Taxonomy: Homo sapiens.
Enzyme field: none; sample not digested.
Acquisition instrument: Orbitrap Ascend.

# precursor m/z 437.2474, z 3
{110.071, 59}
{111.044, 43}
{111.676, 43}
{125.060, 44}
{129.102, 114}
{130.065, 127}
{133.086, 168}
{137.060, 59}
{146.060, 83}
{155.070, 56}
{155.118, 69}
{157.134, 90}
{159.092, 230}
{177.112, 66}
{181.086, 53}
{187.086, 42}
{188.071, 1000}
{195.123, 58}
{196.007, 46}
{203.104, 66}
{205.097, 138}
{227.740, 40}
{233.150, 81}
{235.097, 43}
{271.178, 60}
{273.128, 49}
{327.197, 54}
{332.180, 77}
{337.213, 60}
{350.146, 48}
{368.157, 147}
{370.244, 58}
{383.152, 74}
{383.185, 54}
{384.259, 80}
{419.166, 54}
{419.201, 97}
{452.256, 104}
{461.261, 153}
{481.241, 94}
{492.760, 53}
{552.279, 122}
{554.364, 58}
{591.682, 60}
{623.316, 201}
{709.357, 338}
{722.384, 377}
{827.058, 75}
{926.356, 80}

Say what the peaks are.
110.071 [Imm-H]; 159.092 [Imm-W]; 187.086 [y1-H2O]; 203.104 [a2]; 205.097 [y1]; 350.146 [b3-H2O]; 368.157 [b3]; 370.244 [internal AAVK]; 384.259 [internal KAIA]; 452.256 [b9-H2O++]; 461.261 [b9++]; 481.241 [b4]; 552.279 [b5]; 623.316 [b6]; 722.384 [b7]

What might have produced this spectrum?
TEHLAAVKAIAW (confidence 99%)